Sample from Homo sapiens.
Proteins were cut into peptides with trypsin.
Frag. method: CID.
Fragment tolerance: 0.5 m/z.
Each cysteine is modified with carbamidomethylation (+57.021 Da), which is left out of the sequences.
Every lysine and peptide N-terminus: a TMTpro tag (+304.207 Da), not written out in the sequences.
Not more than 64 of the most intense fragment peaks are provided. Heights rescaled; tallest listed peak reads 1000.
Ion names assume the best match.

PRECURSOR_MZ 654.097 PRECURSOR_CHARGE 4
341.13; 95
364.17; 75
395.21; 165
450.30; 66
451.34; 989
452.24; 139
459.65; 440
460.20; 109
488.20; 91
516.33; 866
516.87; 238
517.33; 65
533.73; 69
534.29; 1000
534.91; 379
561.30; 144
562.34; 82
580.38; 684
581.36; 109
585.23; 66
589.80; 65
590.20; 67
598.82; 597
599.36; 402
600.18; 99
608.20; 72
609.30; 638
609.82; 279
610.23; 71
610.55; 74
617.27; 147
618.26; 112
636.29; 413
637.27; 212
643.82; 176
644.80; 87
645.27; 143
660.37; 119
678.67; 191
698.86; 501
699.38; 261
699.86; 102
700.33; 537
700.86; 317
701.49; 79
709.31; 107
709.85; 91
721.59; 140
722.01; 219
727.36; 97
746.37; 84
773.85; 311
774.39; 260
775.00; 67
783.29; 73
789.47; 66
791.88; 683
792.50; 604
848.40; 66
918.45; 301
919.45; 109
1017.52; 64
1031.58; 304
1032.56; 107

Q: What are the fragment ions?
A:
- y1 +K, 451.34
- y2 +E, 580.38
- y3 +F, 727.36
- y3(2+), 364.17
- y6(2+) +PEN, 534.29
- y7(2+) +E, 598.82
- y9(2+) +SL, 698.86
- y10(2+) +W, 791.88
- y11(2+) +I, 848.40
- b3 +GAQ, 561.30
- b4 +V, 660.37
- b5 +E, 789.47
- b6 +E, 918.45
- b7 +I, 1031.58
- b8(2+) +W, 609.30
- b10(2+) +SL, 709.85
- b11(2+) +E, 773.85
- b15(2+), 1017.52
- b9-H2O(2+), 643.82
- y1 isotope, 452.24
- y2 isotope, 581.36
- b6 isotope, 919.45
- b7 isotope, 1032.56

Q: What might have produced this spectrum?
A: GAQVEEIWSLEPENFEK, probability 99%

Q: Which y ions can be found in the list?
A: y1, y2, y3, y6, y7, y9, y10 and y11.

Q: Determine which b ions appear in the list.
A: b3, b4, b5, b6, b7, b8, b10, b11 and b15.